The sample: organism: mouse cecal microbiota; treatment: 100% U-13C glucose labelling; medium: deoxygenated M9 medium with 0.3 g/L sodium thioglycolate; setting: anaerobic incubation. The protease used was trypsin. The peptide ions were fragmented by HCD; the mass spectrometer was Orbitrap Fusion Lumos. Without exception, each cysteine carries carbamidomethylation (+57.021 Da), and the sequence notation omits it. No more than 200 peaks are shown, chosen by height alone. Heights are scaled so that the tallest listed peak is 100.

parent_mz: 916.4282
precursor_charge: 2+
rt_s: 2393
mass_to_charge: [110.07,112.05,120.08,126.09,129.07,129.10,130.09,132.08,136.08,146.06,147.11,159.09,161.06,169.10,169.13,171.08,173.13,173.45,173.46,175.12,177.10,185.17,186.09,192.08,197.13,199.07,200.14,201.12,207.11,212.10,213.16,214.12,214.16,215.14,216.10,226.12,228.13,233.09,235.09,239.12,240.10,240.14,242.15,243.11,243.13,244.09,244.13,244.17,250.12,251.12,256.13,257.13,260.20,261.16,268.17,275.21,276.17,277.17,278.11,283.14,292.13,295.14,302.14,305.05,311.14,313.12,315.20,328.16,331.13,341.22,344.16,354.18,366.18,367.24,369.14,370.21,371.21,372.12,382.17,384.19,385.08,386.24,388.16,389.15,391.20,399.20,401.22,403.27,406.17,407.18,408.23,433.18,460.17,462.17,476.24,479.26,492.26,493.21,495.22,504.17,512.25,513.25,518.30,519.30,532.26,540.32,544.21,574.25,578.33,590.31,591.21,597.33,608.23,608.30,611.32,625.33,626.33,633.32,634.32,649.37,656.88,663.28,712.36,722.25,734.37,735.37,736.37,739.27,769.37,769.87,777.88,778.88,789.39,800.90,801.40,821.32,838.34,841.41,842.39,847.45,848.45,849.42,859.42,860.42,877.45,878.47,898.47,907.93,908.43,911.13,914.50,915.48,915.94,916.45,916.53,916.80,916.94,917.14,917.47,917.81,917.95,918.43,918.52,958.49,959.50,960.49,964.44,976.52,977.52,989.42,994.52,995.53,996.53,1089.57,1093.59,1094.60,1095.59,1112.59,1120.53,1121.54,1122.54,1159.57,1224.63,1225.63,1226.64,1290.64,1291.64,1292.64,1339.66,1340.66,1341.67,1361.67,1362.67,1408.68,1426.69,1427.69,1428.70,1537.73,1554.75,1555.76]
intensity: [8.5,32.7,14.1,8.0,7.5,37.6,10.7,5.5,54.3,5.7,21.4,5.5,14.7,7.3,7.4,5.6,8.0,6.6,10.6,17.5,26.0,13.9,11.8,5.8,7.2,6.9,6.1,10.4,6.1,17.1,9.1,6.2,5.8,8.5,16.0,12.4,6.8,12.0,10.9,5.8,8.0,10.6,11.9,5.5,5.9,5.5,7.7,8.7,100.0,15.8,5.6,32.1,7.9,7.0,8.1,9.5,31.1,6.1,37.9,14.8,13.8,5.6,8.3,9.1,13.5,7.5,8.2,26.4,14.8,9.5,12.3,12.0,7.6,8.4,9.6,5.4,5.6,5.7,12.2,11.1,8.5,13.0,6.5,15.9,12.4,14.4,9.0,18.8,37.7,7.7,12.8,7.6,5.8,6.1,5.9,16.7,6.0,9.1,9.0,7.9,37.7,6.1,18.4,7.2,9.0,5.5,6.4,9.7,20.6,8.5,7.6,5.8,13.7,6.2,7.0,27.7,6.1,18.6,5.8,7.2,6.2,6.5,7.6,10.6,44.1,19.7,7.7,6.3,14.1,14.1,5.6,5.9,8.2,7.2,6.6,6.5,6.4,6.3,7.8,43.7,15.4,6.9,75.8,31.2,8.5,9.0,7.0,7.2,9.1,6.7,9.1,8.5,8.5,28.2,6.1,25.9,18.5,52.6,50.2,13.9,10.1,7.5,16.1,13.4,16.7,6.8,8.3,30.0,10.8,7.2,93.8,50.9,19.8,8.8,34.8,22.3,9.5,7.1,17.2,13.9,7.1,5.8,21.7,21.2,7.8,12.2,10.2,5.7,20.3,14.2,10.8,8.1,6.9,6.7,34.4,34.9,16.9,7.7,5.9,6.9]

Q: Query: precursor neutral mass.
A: Taking the proton mass 1.00728 off the m/z and then multiplying by 2 gives 1830.842 Da.

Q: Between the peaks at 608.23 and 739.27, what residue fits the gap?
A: Observed 131.04, residue mass 131.04, matched to methionine (M).

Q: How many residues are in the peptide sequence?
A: Peptide length = 15 residues.

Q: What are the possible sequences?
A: {"NYQSDMVFLTDDQKK": 0.99}

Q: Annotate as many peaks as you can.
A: [(147.11, "y1"), (275.21, "y2"), (403.27, "y3"), (518.30, "y4"), (633.32, "y5"), (734.37, "y6"), (847.45, "y7"), (994.52, "y8"), (1093.59, "y9"), (1224.63, "y10"), (1339.66, "y11"), (1426.69, "y12"), (1554.75, "y13"), (777.88, "y13++"), (859.42, "y14++"), (278.11, "b2"), (406.17, "b3"), (493.21, "b4"), (608.23, "b5"), (739.27, "b6"), (838.34, "b7"), (129.10, "y1-H2O"), (130.09, "y1-NH3"), (386.24, "y3-NH3"), (976.52, "y8-H2O"), (1408.68, "y12-H2O"), (1537.73, "y13-NH3"), (769.37, "y13-NH3++"), (388.16, "b3-H2O"), (389.15, "b3-NH3"), (591.21, "b5-NH3"), (722.25, "b6-NH3"), (821.32, "b7-NH3"), (250.12, "a2"), (197.13, "LT-H2O internal"), (215.14, "LT internal"), (216.10, "QS internal"), (244.09, "DQ internal"), (261.16, "FL internal"), (292.13, "YQ internal"), (313.12, "QSD-H2O internal"), (331.13, "QSD internal"), (433.18, "SDMV internal"), (460.17, "TDDQ internal"), (462.17, "QSDM internal"), (120.08, "F immonium"), (136.08, "Y immonium"), (251.12, "a2 isotope"), (407.18, "b3 isotope"), (519.30, "y4 isotope"), (634.32, "y5 isotope"), (735.37, "y6 isotope"), (736.37, "y6 2nd isotope"), (769.87, "y13-NH3++ isotope"), (848.45, "y7 isotope"), (977.52, "y8-H2O isotope"), (995.53, "y8 isotope"), (996.53, "y8 2nd isotope"), (1094.60, "y9 isotope"), (1095.59, "y9 2nd isotope"), (1225.63, "y10 isotope"), (1226.64, "y10 2nd isotope"), (1340.66, "y11 isotope"), (1341.67, "y11 2nd isotope"), (1427.69, "y12 isotope"), (1428.70, "y12 2nd isotope"), (1555.76, "y13 isotope")]

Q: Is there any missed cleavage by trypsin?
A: 1; cleavage was missed after K14.

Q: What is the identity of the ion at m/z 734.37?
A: m/z 734.37 is identified as y6, representing the last 6 residues (TDDQKK), charge 1+.

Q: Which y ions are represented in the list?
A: y1, y2, y3, y4, y5, y6, y7, y8, y9, y10, y11, y12, y13 and y14.

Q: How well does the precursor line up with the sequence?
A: From the calculated m/z, 916.4302, an error of -2.2 ppm follows.